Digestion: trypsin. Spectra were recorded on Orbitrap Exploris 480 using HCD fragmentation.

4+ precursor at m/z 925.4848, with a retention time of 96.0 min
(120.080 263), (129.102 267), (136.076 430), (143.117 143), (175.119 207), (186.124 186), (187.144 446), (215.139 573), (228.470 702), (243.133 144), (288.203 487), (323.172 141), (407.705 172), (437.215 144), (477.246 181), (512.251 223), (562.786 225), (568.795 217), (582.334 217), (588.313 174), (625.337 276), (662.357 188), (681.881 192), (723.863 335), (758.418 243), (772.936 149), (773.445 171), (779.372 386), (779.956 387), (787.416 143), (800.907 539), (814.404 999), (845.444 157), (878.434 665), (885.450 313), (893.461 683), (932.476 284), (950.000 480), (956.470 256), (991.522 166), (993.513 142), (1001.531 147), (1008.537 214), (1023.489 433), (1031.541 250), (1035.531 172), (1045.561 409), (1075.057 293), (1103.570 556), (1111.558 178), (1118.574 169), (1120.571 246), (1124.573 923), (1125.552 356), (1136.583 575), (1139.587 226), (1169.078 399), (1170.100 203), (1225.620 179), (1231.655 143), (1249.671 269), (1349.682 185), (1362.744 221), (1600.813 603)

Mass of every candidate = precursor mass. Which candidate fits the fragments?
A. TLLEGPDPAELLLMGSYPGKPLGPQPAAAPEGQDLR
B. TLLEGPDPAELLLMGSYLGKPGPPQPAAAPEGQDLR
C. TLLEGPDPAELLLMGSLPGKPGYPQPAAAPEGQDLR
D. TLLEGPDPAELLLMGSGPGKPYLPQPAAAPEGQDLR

Choose B, TLLEGPDPAELLLMGSYLGKPGPPQPAAAPEGQDLR.

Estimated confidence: 99%
Labelled peaks: imm. Y at 136.076, y1+ at 175.119, GK internal at 186.124, a2+ at 187.144, b2+ at 215.139, LE internal at 243.133, y2+ at 288.203, PPQ internal at 323.172, y7++ at 407.705, PGPPQ internal at 477.246, y11++ at 562.786, y5+ at 588.313, y14++ at 723.863, y16++ at 800.907, y7+ at 814.404, y8+ at 885.450, y18++ at 893.461, y19++ at 950.000, y9+ at 956.470, b10+ at 1023.489, y20++ at 1031.541, y21++ at 1075.057, y22++ at 1103.570, b11-H2O+ at 1118.574, y11+ at 1124.573, b11+ at 1136.583, y23++ at 1169.078, y24++ at 1225.620, b12-H2O+ at 1231.655, b12+ at 1249.671, y13+ at 1349.682, b13+ at 1362.744, y16+ at 1600.813